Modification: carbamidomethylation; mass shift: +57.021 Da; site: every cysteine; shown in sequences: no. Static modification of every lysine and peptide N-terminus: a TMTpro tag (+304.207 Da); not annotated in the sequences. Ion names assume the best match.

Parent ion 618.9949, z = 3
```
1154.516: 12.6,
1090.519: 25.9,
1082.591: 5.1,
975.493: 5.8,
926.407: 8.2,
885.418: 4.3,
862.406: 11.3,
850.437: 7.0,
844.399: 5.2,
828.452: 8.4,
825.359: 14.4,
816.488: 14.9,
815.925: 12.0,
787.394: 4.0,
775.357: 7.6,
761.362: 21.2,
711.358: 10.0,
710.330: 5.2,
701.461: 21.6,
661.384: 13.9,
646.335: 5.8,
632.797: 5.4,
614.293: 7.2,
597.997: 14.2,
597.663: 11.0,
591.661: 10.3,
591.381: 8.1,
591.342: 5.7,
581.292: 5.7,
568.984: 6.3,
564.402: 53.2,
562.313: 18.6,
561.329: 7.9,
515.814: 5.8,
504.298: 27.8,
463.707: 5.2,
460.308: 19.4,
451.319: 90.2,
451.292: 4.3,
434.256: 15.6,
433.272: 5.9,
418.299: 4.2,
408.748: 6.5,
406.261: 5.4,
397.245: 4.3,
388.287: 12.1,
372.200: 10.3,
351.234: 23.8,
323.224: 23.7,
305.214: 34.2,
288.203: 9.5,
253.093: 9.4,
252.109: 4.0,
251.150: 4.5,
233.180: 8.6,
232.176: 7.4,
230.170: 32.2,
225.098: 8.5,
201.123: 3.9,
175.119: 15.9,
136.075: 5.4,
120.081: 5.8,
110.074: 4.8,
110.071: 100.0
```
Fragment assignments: 451.319: y1, 564.402: y2, 701.461: y3, 351.234: y3++, 816.488: y4, 408.748: y4++, 515.814: y6++, 711.358: y9++, 434.256: b1, 581.292: b2, 710.330: b3, 825.359: b4, 926.407: b5, 1154.516: b7, 646.335: b3-CH4SO, 761.362: b4-CH4SO, 862.406: b5-CH4SO, 975.493: b6-CH4SO, 1090.519: b7-CH4SO, 406.261: a1, 597.663: p-CH4SO+++, 225.098: int(N[+0.9840]H-CO), 251.150: int(HL), 253.093: int(N[+0.9840]H), 110.071: immonium H, 305.214: whole tag, 597.997: p-CH4SO+++ 13C
Suggested sequence: EM[+15.9949]EDTLN[+0.9840]HLK
Chance of being right: 0.99
Alternatives: n/a
Modified residues: oxidation on M2 and deamidation on N7
Formula: C67[13C]14H133N15[15N]4O27S
Precursor mass error: -3.3 ppm
Explained intensity: 61%
Cleavages seen: 9 of 9
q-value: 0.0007
Protein's organism: Homo sapiens
Order taken from the database: none

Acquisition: Organism of origin: Homo sapiens. Peptides were generated by digestion with trypsin. The instrument was Orbitrap Exploris 480, and the fragmentation method was HCD.